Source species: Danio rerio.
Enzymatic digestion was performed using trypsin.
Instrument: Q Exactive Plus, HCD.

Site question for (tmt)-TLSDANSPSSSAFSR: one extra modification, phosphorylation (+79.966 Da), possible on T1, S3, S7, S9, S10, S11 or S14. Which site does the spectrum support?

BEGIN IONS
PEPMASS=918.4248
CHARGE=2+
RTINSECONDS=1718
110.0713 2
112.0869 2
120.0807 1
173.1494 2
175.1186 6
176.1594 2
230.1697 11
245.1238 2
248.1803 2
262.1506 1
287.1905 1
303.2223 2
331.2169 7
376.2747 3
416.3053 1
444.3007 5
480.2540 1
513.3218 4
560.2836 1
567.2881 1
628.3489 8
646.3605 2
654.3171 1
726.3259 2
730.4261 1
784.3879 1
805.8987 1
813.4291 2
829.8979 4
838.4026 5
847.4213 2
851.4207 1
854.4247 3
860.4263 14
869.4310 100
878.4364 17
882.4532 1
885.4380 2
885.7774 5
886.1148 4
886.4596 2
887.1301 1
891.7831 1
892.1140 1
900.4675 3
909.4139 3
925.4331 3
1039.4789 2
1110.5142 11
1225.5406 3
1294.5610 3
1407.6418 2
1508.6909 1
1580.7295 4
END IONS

There is a fit between b(1) at 331.2169 and b(2) at 444.3007 and S3, and none between b(1) at 331.2169 and b(2) at 444.3007 and T1. Supporting ion data: y(9) at 925.4331, y(11) at 1110.5142 and y(12) at 1225.5406. Fit: S3, not S7. Modification at S3 explains y(8) at 838.4026, y(9) at 925.4331 and y(11) at 1110.5142; modification at S9 does not. The site is S3, that is, (tmt)-TLS(ph)DANSPSSSAFSR.

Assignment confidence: 99%
Interpreted peaks: 112.0869 = imm R-NH3 | 120.0807 = imm F | 175.1186 = y(1) | 230.1697 = tag ion | 245.1238 = y(2)-NH3 | 262.1506 = y(2) | 303.2223 = a(1) | 331.2169 = b(1) | 416.3053 = a(2) | 444.3007 = b(2) | 480.2540 = y(4) | 513.3218 = b(3)-H3PO4 | 567.2881 = y(5) | 628.3489 = b(4)-H3PO4 | 654.3171 = y(6) | 726.3259 = b(4) | 813.4291 = b(6)-H3PO4 | 838.4026 = y(8) | 869.4310 = precursor-H3PO4++ | 900.4675 = b(7)-H3PO4 | 909.4139 = precursor-H2O++ | 925.4331 = y(9) | 1039.4789 = y(10) | 1110.5142 = y(11) | 1225.5406 = y(12) | 1294.5610 = y(13)-H3PO4 | 1407.6418 = y(14)-H3PO4